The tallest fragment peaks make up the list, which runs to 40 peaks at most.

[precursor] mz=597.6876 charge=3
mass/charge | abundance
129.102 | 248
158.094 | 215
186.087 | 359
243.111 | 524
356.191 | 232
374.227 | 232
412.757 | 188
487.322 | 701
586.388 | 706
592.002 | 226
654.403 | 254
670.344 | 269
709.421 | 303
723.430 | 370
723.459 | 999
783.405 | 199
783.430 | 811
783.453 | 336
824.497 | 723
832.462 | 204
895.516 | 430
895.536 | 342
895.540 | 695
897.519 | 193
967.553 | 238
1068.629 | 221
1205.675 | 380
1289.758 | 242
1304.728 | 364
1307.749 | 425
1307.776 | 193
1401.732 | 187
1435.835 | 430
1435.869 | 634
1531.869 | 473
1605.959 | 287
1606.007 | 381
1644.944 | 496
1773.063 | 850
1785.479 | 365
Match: NAGIKGELIATHVINLK, 99%
Elemental formula: C80H139N23O23
Monoisotopic mass: 1790.0414 Da
Share of listed intensity explained: 64%
Bonds covered: 14 of 16
From protein: Otoferlin (D915_003628, A0A4E0S279)
Protein's organism: Fasciola hepatica
Measured neutral mass: 1790.041 Da
Stretches of unproven order: N1-A2, G6-E7
Interpreted peaks: y4 at 487.322; y5 at 586.388; y6 at 723.459; y7 at 824.497; y7(2+) at 412.757; y8 at 895.536; y12 at 1307.776; y13 at 1435.869; y15 at 1605.959; b2 at 186.087; b3 at 243.111; b4 at 356.191; b7 at 670.344; b8 at 783.430; b10 at 967.553; b12 at 1205.675; b13 at 1304.728; b14(2+) at 709.421; b15 at 1531.869; b16 at 1644.944; y1-H2O at 129.102; y12-H2O at 1289.758; a2 at 158.094; precursor-NH3(3+) at 592.002

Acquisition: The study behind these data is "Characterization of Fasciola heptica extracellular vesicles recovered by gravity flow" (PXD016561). Sampled organism(s): Fasciola hepatica. Sample details: material: extracellular vesicles from excretory-secretory products; time: adult stage, 5 h culture; extract: gravity flow dialysis isolation. Enzyme: trypsin.